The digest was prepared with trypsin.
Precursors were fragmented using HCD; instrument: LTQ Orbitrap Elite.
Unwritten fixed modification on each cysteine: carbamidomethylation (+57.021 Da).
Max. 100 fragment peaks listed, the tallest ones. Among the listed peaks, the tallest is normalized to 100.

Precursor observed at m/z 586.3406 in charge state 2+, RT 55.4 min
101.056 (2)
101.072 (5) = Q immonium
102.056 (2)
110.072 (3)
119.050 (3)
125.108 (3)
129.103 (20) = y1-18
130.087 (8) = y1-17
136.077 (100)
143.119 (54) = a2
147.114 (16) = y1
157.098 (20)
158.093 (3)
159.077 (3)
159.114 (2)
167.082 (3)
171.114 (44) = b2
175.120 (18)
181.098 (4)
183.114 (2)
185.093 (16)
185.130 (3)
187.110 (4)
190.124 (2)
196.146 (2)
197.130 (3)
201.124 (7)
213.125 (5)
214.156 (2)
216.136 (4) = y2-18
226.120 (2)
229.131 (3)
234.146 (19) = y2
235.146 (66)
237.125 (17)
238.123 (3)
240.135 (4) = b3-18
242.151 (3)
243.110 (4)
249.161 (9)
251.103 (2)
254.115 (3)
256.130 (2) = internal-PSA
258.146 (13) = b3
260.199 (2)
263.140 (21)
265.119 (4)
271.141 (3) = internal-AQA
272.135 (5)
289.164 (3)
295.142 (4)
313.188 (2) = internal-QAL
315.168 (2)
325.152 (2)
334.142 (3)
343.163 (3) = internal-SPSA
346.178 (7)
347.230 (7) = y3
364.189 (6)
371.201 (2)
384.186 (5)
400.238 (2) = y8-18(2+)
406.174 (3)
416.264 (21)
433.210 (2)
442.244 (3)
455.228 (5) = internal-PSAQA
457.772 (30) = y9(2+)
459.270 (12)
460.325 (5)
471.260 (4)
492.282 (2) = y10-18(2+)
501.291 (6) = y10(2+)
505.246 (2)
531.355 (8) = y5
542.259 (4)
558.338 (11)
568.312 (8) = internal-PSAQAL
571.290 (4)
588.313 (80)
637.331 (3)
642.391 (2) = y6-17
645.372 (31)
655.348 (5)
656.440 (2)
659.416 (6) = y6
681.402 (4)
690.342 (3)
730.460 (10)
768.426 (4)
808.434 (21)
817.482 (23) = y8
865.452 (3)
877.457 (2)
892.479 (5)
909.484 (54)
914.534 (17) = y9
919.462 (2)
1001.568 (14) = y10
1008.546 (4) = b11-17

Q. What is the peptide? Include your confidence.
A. AVSPSAQALISK [99%]